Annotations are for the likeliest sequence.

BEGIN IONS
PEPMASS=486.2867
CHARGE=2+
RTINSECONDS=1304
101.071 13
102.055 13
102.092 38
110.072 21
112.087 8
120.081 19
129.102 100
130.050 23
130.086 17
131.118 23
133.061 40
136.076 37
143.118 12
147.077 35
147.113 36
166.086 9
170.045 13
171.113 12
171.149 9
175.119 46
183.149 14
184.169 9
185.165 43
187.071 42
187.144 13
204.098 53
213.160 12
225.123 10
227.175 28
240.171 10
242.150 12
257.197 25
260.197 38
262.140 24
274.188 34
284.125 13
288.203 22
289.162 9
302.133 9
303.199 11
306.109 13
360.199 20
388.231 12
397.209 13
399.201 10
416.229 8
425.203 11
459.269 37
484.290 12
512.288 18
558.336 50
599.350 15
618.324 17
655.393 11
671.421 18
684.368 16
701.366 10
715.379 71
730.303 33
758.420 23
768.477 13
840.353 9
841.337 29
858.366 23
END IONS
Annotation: y1 +Q (147.077), y2 +G (204.098), y6 (618.324), y7 +P (715.379), b2 +KK (257.197), b6 (655.393), b7 +I (768.477), y1-NH3 (130.050), y2-NH3 (187.071), b2-NH3 (240.171), int. PPFG (399.201), int. PPFGI (512.288), imm(Q) (101.071), imm(F) (120.081)
Candidate: KKPPFGIGQ
Posterior probability: 99%
Alternatives: none
Mods: none
Molecular formula: C46H74N12O11
Precursor error: -1.2 ppm
Explained intensity: 25%
Cleavages seen: 5 of 8
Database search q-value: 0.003
Precursor neutral mass: 970.559 Da

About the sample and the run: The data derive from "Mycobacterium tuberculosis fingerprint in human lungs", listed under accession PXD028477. Organisms in this study: Homo sapiens and Mycobacterium tuberculosis H37Rv. Conditions of this sample: material: exhaled breath condensate; extract: total protein, trypsin digest. Digested with trypsin. Tandem mass spectra were obtained on Q Exactive HF-X.